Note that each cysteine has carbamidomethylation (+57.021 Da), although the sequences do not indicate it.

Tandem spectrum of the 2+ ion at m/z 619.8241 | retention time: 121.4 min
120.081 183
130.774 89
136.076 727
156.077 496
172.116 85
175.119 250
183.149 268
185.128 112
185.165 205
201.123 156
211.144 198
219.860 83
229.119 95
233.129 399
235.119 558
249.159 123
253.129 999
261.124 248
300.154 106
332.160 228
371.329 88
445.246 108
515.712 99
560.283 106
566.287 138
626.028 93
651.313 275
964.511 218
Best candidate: LPYALDALEPH
Match probability: 99%
Modified residues: none | Elemental formula: C58H87N13O17 | Calculated monoisotopic mass: 1237.6343 Da | Mass error: -0.5 ppm | Intensity explained: 70% | Backbone bonds with an ion: 4 of 10 | Protein: Superoxide dismutase (sodB, B4EWM7) | Location: 8-18 | Taxon: Proteus mirabilis | Measured neutral mass: 1237.634 Da
Ion assignments: 136.076: immonium Y | 156.077: y(1)+ | 183.149: a(2)+ | 185.128: AL internal | 201.123: LD-CO internal | 211.144: b(2)+ | 229.119: LD internal | 233.129: PY-CO internal | 235.119: y(2)-H2O+ | 253.129: y(2)+ | 261.124: PY internal | 300.154: ALD internal | 332.160: y(6)-H2O++ | 445.246: b(4)+

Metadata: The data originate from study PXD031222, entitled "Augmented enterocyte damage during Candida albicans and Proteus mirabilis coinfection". Species in the dataset: Candida albicans and Proteus mirabilis HI4320. The sample: strain: HI4320; medium: KBM cell culture medium; treatment: none (unconditioned medium); time: 5 h. Enzyme used for proteolysis: trypsin. The mass spectrometer used for acquisition was Q Exactive HF.